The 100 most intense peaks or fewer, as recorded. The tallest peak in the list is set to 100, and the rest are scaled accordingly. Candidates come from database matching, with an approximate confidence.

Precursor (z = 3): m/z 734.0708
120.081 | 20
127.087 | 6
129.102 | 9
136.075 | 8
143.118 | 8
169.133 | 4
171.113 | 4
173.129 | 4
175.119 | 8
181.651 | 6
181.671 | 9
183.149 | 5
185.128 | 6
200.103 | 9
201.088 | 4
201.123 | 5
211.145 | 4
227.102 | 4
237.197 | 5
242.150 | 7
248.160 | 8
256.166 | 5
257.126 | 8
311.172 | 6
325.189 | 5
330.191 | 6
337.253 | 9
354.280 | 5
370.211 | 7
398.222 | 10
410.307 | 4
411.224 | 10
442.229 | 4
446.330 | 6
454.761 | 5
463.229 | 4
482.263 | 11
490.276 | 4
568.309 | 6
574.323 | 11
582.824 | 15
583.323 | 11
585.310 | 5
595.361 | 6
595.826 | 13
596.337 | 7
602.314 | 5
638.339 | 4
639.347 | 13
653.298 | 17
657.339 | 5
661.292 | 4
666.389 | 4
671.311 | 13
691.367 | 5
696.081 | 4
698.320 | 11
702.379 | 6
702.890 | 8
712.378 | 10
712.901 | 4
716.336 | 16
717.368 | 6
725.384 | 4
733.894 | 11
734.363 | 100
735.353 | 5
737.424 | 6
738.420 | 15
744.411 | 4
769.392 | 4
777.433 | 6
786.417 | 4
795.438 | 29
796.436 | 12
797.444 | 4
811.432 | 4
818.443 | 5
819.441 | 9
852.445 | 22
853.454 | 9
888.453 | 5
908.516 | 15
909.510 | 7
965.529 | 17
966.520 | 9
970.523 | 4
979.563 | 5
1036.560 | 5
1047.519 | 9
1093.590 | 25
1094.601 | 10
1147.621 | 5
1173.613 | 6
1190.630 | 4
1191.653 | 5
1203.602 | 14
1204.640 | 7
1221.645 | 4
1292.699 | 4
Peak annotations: {"248.160": "y2", "411.224": "y3", "482.263": "y4", "666.389": "y6", "737.424": "y7", "852.445": "y8", "965.529": "y9", "1036.560": "y10", "1093.590": "y11", "1221.645": "y12", "1292.699": "y13", "568.309": "b6", "639.347": "b7", "738.420": "b8", "795.438": "b9", "908.516": "b10", "979.563": "b11", "129.102": "y1-H2O", "1204.640": "y12-NH3", "602.314": "y12-H2O++", "638.339": "y13-NH3++", "777.433": "b9-H2O", "1147.621": "b13-NH3", "171.113": "a2", "242.150": "int(IGA)", "256.166": "int(AAI)", "257.126": "int(GAQ)", "370.211": "int(IGAQ)", "136.075": "immonium Y", "796.436": "b9 isotope", "797.444": "b9 2nd isotope", "853.454": "y8 isotope", "1094.601": "y11 isotope"}
Best hit: PTIGAQAVGIAQGALDAAIAYTK
Estimated probability: 0.99
Modifications: none
Cleavages seen: 15 of 22
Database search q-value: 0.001
Protein match: Probable acyl-CoA dehydrogenase FadE25 (fadE25, P9WQG1)
Species: Mycobacterium tuberculosis

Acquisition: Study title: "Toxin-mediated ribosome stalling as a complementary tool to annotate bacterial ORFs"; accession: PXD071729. Species: Mycobacterium tuberculosis H37Rv. Cultures induced with anhydrotetracycline 36 h, labelled with azidohomoalanine 12 h; newly synthesized proteins captured on alkyne click-chemistry resin, on-column trypsin digestion; label-free LC-MS/MS on Orbitrap Eclipse. Proteins were digested with trypsin. Instrument for these spectra: Orbitrap Eclipse.